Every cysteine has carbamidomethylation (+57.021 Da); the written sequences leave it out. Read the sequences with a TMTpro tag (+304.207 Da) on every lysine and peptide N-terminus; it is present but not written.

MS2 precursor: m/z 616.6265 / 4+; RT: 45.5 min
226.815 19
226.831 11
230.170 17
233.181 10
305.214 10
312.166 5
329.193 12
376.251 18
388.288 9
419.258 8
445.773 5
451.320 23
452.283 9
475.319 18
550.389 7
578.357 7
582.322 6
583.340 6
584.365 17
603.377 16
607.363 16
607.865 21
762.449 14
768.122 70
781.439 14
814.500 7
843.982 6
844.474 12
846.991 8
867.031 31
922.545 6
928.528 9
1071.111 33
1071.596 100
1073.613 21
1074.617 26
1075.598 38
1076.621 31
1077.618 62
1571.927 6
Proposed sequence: AVQQPIKAEEKPGR - 90%
Calculated mass: 2462.4791 Da | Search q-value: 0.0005 | Observed mass: 2462.477 Da | Order not shown by the fragments: P5-E9, E10-K11, P12-R14
Peak identities: {"cleaved tag": 305.214, "y3-NH3": 312.166, "y3": 329.193, "b1": 376.251, "y5++": 445.773, "b2": 475.319, "y10+++": 578.357, "b3": 603.377, "y10++": 867.031, "y11-NH3++": 922.545}

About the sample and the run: The digestion used trypsin. Measurements were performed with Orbitrap Fusion Lumos as the instrument.